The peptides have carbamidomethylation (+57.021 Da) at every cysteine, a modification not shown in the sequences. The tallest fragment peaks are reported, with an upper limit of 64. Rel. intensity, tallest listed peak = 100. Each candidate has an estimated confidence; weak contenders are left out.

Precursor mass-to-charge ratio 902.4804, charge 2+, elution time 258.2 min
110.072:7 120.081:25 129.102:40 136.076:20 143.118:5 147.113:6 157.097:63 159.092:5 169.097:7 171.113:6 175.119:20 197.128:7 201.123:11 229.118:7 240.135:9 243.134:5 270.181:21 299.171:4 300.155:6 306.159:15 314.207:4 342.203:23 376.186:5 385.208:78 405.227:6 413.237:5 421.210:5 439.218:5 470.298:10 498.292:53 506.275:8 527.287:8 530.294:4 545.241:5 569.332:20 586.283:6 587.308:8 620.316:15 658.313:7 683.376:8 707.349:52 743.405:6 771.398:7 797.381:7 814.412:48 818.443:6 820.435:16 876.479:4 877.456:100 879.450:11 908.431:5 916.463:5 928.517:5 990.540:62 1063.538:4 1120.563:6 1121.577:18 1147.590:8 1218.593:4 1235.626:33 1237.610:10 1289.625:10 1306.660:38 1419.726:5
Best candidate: (carb)-ILDIANMLGLSNTVMR
P(correct): 0.99
Calculated mass: 1802.9383 Da | Precursor error: +4.4 ppm | Matched intensity: 78% | Cleavages seen: 15 of 15 | Taxon: Homo sapiens | Observed mass: 1802.946 Da
Labelled peaks:
110.072:7[?] 120.081:25[?] 129.102:40[a1] 136.076:20[?] 143.118:5[int LG-CO] 147.113:6[?] 157.097:63[b1] 159.092:5[?] 169.097:7[?] 171.113:6[int LG] 175.119:20[y1] 197.128:7[?] 201.123:11[int LS] 229.118:7[int LD] 240.135:9[?] 243.134:5[?] 270.181:21[b2] 299.171:4[int IAN] 300.155:6[int DIA] 306.159:15[y2] 314.207:4[?] 342.203:23[int LDI] 376.186:5[?] 385.208:78[b3] 405.227:6[y3] 413.237:5[int LDIA] 421.210:5[?] 439.218:5[?] 470.298:10[a4] 498.292:53[b4] 506.275:8[y4] 527.287:8[?] 530.294:4[?] 545.241:5[?] 569.332:20[b5] 586.283:6[?] 587.308:8[?] 620.316:15[y5] 658.313:7[?] 683.376:8[b6] 707.349:52[y6] 743.405:6[?] 771.398:7[?] 797.381:7[b7-NH3] 814.412:48[b7] 818.443:6[?] 820.435:16[y7] 876.479:4[?] 877.456:100[y8] 879.450:11[?] 908.431:5[?] 916.463:5[?] 928.517:5[?] 990.540:62[y9] 1063.538:4[?] 1120.563:6[?] 1121.577:18[y10] 1147.590:8[?] 1218.593:4[y11-NH3] 1235.626:33[y11] 1237.610:10[?] 1289.625:10[y12-NH3] 1306.660:38[y12] 1419.726:5[?]

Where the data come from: The sample analysed here came from Homo sapiens. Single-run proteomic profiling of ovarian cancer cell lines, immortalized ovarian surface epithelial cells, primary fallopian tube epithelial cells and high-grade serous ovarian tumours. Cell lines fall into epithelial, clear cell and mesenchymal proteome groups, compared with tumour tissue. Proteins were subjected to digestion with trypsin. Spectra were acquired by HCD fragmentation.